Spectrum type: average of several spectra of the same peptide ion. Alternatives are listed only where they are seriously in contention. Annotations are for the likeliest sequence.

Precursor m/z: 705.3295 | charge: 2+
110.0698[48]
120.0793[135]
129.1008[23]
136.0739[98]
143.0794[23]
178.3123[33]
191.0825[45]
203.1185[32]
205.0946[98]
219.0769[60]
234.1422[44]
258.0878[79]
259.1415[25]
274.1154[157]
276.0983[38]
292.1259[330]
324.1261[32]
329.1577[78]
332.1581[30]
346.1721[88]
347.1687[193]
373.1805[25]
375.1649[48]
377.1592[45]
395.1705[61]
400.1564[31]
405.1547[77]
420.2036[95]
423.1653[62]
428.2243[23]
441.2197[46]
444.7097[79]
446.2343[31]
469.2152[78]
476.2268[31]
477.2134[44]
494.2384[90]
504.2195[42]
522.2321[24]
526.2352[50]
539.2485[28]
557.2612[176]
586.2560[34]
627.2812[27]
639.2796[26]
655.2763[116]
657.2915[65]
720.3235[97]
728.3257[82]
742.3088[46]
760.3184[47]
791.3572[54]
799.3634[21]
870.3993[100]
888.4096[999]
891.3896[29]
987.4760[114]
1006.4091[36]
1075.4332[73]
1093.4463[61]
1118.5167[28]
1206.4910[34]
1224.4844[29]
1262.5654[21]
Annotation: 110.0698 [imm H], 120.0793 [imm F], 129.1008 [y1-H2O], 136.0739 [imm Y], 191.0825 [SM-CO internal], 205.0946 [b2], 219.0769 [SM internal], 234.1422 [y2], 258.0878 [GSM-H2O internal], 274.1154 [b3-H2O], 276.0983 [GSM internal], 292.1259 [b3], 324.1261 [HGE internal], 332.1581 [PAY internal], 375.1649 [GSMV internal], 395.1705 [a4], 405.1547 [b4-H2O], 420.2036 [y4], 423.1653 [b4], 444.7097 [y8²⁺], 469.2152 [PAYH internal], 494.2384 [y9²⁺], 504.2195 [b5-H2O], 522.2321 [b5], 526.2352 [PAYHG internal], 539.2485 [y5-H2O], 557.2612 [y5], 655.2763 [PAYHGE internal], 720.3235 [y6], 791.3572 [y7], 870.3993 [y8-H2O], 888.4096 [y8], 987.4760 [y9], 1118.5167 [y10], 1262.5654 [y12]
Proposed peptide: FGSMVPAYHGESK (very high, 99%)
PTMs: none; Calculated mass: 1408.6445 Da; Protein: Bifunctional purine biosynthesis protein PurH (purH, P15639); Residues the ladder does not order: G10-E11, S12-K13

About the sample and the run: The sample comes from Escherichia coli. Fragmented by HCD.